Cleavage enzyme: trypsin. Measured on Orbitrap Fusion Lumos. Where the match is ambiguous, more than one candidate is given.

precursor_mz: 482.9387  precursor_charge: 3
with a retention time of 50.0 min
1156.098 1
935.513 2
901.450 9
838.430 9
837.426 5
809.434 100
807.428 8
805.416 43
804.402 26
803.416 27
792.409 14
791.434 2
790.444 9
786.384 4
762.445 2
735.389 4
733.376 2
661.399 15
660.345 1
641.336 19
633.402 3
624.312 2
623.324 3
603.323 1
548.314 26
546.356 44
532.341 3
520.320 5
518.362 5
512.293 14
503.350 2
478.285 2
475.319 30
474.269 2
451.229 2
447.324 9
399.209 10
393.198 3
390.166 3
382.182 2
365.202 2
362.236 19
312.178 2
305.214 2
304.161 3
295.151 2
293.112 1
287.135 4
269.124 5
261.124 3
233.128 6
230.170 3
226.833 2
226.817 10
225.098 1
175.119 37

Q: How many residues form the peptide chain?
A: 10 residues long.

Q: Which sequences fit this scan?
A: [TMTpro]-GLAPYEISHR (0.99)

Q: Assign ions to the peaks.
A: 546.356 -> b3; 175.119 -> y1; 475.319 -> b2; 804.402 -> y6; 641.336 -> y5; 362.236 -> b1; 512.293 -> y4; 399.209 -> y3; 901.450 -> y7; 447.324 -> a2; 233.128 -> int PY-CO; 518.362 -> a3; 786.384 -> y6-H2O; 261.124 -> int PY; 390.166 -> int PYE; 623.324 -> y5-H2O; 451.229 -> y7²⁺; 382.182 -> y3-NH3; 295.151 -> y2-NH3; 312.178 -> y2; 935.513 -> b6; 305.214 -> cleaved tag; 624.312 -> y5-NH3; 225.098 -> int SH; 293.112 -> int YE

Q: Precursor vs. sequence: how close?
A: With a calculated m/z of 482.9390, the error comes to -0.6 ppm.